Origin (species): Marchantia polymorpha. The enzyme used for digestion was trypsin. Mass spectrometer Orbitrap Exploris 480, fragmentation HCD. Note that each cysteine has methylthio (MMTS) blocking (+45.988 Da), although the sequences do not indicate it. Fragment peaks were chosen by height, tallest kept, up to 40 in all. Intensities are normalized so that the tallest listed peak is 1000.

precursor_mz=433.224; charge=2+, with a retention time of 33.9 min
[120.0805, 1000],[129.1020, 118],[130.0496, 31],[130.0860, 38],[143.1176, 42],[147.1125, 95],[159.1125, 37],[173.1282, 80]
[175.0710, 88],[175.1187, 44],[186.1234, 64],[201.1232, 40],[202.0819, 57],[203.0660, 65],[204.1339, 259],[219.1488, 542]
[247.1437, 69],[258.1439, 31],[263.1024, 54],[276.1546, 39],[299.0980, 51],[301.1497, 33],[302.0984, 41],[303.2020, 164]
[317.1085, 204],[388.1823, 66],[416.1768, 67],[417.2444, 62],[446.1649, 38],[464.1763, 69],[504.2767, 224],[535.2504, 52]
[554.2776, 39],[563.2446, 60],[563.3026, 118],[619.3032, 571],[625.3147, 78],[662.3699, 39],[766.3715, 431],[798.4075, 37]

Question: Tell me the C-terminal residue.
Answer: K, that is, lysine.

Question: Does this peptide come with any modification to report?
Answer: No, none to report.

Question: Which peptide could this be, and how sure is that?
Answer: VFDSNVGK - secure

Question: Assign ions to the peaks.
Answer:
| m/z | ion |
|---|---|
| 120.0805 | F immonium |
| 129.1020 | y(1)-18 |
| 130.0860 | y(1)-17 |
| 147.1125 | y(1) |
| 175.0710 | int. DS-28 |
| 186.1234 | y(2)-18 |
| 202.0819 | int. SN |
| 203.0660 | int. DS |
| 204.1339 | y(2) |
| 219.1488 | a(2) |
| 247.1437 | b(2) |
| 263.1024 | int. FD |
| 299.0980 | int. DSN-18 |
| 301.1497 | y(6)-18^2 |
| 303.2020 | y(3) |
| 317.1085 | int. DSN |
| 416.1768 | int. DSNV |
| 417.2444 | y(4) |
| 464.1763 | int. FDSN |
| 504.2767 | y(5) |
| 535.2504 | a(5) |
| 563.2446 | b(5) |
| 619.3032 | y(6) |
| 766.3715 | y(7) |

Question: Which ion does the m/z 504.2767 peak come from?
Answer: The identity of the m/z 504.2767 peak is y(5): the last 5 residues (SNVGK), charge 1+.

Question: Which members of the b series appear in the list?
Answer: b2 and b5.